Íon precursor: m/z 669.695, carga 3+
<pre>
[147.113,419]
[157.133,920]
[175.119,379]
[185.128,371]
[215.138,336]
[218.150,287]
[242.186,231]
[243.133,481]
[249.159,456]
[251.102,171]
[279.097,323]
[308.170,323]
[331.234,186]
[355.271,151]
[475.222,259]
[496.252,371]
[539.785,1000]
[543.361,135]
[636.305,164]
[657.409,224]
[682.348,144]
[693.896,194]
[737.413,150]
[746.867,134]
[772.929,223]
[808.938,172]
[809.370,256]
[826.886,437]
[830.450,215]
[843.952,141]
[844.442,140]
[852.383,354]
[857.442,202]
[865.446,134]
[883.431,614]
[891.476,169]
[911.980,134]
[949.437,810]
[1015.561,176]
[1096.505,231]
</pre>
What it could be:
1) ALYDASTVK[Carbamyl]GRPTC[Carbamidomethyl]ILAK (confidence 80%)
Neutral mass: 2006.063 Da
Peak assignments:
y1	147.11
y2	218.15
y3	331.23
y9	1015.56
y12++	693.90
y13++	737.41
y14++	772.93
y15++	830.45
y16++	911.98
b2	185.13
a2	157.13

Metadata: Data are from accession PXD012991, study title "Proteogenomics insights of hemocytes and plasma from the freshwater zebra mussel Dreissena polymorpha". Material from Dreissena polymorpha was analysed. Digest: trypsin. Instrument: Q Exactive.